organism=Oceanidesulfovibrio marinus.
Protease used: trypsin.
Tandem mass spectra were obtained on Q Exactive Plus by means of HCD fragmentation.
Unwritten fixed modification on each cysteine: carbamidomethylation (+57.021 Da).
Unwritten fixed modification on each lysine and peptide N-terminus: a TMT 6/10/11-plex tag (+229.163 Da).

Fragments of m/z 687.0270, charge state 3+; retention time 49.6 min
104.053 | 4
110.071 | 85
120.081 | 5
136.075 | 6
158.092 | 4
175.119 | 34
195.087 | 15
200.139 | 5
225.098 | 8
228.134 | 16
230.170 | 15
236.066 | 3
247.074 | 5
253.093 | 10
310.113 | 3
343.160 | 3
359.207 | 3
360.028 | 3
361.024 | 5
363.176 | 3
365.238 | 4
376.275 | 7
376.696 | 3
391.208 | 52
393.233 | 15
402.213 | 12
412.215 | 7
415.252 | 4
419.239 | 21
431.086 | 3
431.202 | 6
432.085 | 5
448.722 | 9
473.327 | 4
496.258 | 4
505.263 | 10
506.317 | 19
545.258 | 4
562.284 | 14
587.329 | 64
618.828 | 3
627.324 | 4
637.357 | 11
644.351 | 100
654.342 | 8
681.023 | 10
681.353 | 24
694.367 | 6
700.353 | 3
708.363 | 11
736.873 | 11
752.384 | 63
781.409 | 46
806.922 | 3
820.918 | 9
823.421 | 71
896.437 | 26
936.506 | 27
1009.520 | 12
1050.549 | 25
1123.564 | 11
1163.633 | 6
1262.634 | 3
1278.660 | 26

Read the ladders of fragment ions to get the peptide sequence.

For precursor m/z 687.0270 and charge 3+: neutral mass 2058.059 Da.

For the y series, read from the C-terminus and start from water plus a proton (19.018):
y1 175.119: +156.101 = R
y3 419.239: +244.120 = perhaps F + P, or L/I + M (order unknown)
y5 587.329: +168.090 = perhaps A + P (order unknown)
y6 644.351: +57.022 = G
y7 781.409: +137.058 = H
y8 896.437: +115.028 = D
y9 1009.520: +113.083 = L/I
y10 1123.564: +114.044 = N
MH+ minus the last y ion: 935.50 = a gap (residues unknown)

The b series goes from the N-terminus, and its starting value is a proton (1.007):
b1 393.233: +392.226 = Y with the terminal +229.16
b2 506.317: +113.084 = L/I
b3 637.357: +131.040 = M
b4 752.384: +115.027 = D
b5 823.421: +71.037 = A
b6 936.506: +113.085 = L/I
b7 1050.549: +114.043 = N
b8 1163.633: +113.084 = L/I
b9 1278.660: +115.027 = D

What the steps support is YLMDALNLDHG{168.090}{244.120}R; they leave the rest open. Leu and Ile weigh the same, so both are written L.

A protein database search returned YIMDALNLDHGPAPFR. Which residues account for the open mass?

- PA: calculated 168.090, observed 168.090
- PF: calculated 244.121, observed 244.120
The whole peptide comes to 2058.056 Da, against 2058.059 measured.

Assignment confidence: 99%
Assignments: Imm-M (104.053) | Imm-H (110.071) | Imm-F (120.081) | Imm-Y (136.075) | y1-NH3 (158.092) | y1 (175.119) | int. HG (195.087) | int. LN-CO (200.139) | int. DH-CO (225.098) | int. LN (228.134) | intact tag (230.170) | int. MD (247.074) | int. DH (253.093) | int. DHG (310.113) | int. NLD (343.160) | int. HGPA (363.176) | a1 (365.238) | y7(2+) (391.208) | b1 (393.233) | y3-NH3 (402.213) | y3 (419.239) | y8(2+) (448.722) | y9-H2O(2+) (496.258) | y9(2+) (505.263) | b2 (506.317) | y10(2+) (562.284) | y5 (587.329) | y11(2+) (618.828) | y6-NH3 (627.324) | b3 (637.357) | y6 (644.351) | y12(2+) (654.342) | parent-H2O(3+) (681.023) | parent-NH3(3+) (681.353) | b10(2+) (708.363) | b11(2+) (736.873) | b4 (752.384) | y7 (781.409) | b13(2+) (820.918) | b5 (823.421) | y8 (896.437) | b6 (936.506) | y9 (1009.520) | b7 (1050.549) | y10 (1123.564) | b8 (1163.633) | b9 (1278.660)